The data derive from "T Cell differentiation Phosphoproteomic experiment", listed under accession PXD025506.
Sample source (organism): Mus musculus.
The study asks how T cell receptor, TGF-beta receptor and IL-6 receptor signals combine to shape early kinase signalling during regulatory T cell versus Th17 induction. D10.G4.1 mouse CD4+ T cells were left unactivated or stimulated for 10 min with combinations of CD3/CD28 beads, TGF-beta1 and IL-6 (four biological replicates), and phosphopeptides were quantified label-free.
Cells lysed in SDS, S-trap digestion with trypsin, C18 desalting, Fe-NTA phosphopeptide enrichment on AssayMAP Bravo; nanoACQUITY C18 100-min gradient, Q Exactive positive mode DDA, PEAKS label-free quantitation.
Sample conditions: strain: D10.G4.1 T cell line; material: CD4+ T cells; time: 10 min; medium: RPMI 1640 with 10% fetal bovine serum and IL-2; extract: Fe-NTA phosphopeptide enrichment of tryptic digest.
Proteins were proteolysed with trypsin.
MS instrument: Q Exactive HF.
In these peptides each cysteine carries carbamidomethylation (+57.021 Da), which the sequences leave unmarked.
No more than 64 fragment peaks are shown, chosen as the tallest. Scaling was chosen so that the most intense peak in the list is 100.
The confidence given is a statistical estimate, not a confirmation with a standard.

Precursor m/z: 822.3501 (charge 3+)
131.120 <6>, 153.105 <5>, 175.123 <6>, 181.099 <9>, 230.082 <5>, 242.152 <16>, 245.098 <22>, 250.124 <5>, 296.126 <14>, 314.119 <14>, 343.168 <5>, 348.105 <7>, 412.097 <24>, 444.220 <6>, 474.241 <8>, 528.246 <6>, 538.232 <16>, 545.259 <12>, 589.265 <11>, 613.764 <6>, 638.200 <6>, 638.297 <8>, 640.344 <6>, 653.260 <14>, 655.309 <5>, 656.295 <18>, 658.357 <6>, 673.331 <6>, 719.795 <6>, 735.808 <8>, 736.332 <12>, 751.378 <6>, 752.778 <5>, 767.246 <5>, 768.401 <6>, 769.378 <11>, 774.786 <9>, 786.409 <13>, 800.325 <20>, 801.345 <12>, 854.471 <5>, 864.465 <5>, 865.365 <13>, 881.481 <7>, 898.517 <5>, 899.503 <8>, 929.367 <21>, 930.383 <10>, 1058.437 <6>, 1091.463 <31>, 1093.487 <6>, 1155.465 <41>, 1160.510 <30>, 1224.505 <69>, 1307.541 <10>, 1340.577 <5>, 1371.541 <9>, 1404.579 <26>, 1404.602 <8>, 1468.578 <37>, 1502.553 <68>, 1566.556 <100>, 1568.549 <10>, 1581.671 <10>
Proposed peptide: LQTTDNLLPM(ox)S(ph)PEEFDEM(ox)SR (confidence 0.99)
Calculated mass: 2464.0175 Da
Precursor error: +4.4 ppm
From protein: Signal transducer and activator of transcription 1 (Stat1, P42225)
Position in protein: 717-736
Species: Mus musculus
Measured neutral mass: 2464.028 Da
Order taken from the database: L1-Q2, T3-L7, P9-S11, P12-E13, E17-S19
Interpreted peaks:
| m/z | ion |
|---|---|
| 1566.56 | y12 |
| 1224.51 | y10-H3PO4 |
| 1502.55 | y12-CH4SO |
| 1155.47 | y9 |
| 1468.58 | y12-H3PO4 |
| 1091.46 | y9-CH4SO |
| 412.10 | int PM(ox)S(ph) |
| 245.10 | int PM(ox) |
| 929.37 | y7 |
| 800.33 | y6 |
| 656.30 | b6-NH3 |
| 538.23 | y4 |
| 242.15 | b2 |
| 653.26 | y5 |
| 786.41 | b7 |
| 736.33 | y6-CH4SO |
| 589.27 | y5-CH4SO |
| 769.38 | b7-NH3 |
| 1581.67 | y13-H3PO4 |
| 1371.54 | y11-H3PO4 |
| 774.79 | y12-H2O^2 |
| 881.48 | b8-H2O |
| 768.40 | b7-H2O |
| 175.12 | y1 |
| 655.31 | b6-H2O |